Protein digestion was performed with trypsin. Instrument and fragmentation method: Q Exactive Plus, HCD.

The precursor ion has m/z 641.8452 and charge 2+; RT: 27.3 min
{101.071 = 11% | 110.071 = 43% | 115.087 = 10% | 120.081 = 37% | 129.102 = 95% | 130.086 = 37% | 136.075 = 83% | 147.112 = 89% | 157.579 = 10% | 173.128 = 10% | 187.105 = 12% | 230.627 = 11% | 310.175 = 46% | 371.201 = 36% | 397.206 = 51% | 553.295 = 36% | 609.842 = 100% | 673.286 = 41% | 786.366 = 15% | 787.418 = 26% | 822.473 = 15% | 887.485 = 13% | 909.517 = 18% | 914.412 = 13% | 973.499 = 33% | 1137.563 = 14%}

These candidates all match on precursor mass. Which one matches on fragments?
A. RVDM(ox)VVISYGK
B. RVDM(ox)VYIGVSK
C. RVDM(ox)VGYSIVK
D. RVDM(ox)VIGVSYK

D, RVDM(ox)VIGVSYK. Matches among the b and y ions: 2 for A, 2 for B, 2 for C and 7 for D.

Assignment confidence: 99%
Fragment assignments: 147.112 -> y1, 310.175 -> y2, 397.206 -> y3, 553.295 -> y5, 371.201 -> b3, 787.418 -> b7, 973.499 -> b9, 129.102 -> y1-H2O, 130.086 -> y1-NH3, 909.517 -> b9-CH4SO, 609.842 -> prec-CH4SO++, 187.105 -> int VS, 136.075 -> imm(Y)